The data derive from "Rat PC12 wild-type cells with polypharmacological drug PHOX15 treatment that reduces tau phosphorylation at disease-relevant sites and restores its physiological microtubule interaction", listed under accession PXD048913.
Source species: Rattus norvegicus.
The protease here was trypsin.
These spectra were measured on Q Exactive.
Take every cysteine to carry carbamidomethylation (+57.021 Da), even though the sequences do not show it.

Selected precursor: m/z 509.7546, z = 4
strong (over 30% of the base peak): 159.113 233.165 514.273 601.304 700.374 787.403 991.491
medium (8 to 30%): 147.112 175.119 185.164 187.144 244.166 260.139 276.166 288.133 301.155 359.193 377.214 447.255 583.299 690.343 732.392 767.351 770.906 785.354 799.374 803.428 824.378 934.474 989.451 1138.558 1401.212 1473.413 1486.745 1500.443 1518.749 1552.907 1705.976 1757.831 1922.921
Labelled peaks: 175.119 y1; 233.165 a2; 276.166 y2; 301.155 y5 2+; 377.214 y3; 514.273 y4; 583.299 y5-H2O; 601.304 y5; 700.374 y6; 787.403 y7; 799.374 b7; 934.474 y8; 991.491 y9; 1138.558 y10; 1518.749 y14; 1757.831 y16-H2O; 1922.921 y17
Plausible peptides:
1) LFQEHGSVFGFSVSHTTR, 99%
PTMs: none | Chemical formula: C92H134N26O27 | Calculated mass: 2034.9912 Da | Error: -0.9 ppm | Matched intensity: 57% | Bond coverage: 13 of 17 | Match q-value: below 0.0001 | Protein match: Guanylate kinase (Guk1, A6HEY0) | Protein positions: 45-62 | Measured neutral mass: 2034.989 Da